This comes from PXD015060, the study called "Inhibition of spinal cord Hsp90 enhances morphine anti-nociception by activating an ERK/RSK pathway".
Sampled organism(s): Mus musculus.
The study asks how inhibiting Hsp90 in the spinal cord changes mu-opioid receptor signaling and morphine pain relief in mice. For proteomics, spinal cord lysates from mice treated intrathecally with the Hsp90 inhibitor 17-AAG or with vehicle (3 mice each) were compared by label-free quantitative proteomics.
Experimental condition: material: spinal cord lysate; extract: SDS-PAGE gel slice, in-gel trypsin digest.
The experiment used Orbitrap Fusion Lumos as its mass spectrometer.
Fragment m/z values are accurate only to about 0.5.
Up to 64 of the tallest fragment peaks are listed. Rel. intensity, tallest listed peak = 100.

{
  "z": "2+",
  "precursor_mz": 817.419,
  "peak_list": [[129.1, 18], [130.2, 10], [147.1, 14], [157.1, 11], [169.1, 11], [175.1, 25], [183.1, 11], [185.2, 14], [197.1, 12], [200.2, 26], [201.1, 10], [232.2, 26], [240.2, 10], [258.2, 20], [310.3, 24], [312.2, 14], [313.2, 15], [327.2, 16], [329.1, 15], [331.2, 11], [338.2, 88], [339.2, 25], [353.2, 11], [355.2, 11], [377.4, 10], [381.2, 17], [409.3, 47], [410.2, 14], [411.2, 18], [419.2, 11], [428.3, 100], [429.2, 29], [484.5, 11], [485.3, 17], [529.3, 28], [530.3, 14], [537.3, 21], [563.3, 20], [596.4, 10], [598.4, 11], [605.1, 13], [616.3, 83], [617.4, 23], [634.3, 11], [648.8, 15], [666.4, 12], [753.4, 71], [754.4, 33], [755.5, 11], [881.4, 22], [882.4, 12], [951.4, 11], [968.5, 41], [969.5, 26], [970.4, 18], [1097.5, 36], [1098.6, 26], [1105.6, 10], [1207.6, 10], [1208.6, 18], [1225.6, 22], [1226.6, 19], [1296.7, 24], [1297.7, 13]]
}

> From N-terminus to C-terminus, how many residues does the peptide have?
Number of residues: 15.

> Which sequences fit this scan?
(-nh3)-QLLAQESQHSTPVGR
Estimated probability: 99%

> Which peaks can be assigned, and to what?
{"175.1": "y1", "232.2": "y2", "331.2": "y3", "428.3": "y4", "529.3": "y5", "616.3": "y6", "753.4": "y7", "377.4": "y7(2+)", "968.5": "y9", "1097.5": "y10", "1225.6": "y11", "1296.7": "y12", "338.2": "b3", "409.3": "b4", "537.3": "b5", "666.4": "b6", "1105.6": "b10", "157.1": "y1-H2O", "313.2": "y3-H2O", "411.2": "y4-NH3", "598.4": "y6-H2O", "1207.6": "y11-H2O", "1208.6": "y11-NH3", "197.1": "a2", "310.3": "a3", "381.2": "a4", "881.4": "y8 or b8", "429.2": "y4 M+1", "617.4": "y6 M+1", "754.4": "y7 M+1", "969.5": "y9 M+1", "1098.6": "y10 M+1", "1226.6": "y11 M+1", "1297.7": "y12 M+1"}

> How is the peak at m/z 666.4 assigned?
m/z 666.4 is due to b6, that is, the first 6 residues (QLLAQE), charge 1+.

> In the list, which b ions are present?
b3, b4, b5, b6 and b10.

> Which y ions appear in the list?
y1, y2, y3, y4, y5, y6, y7, y9, y10, y11 and y12.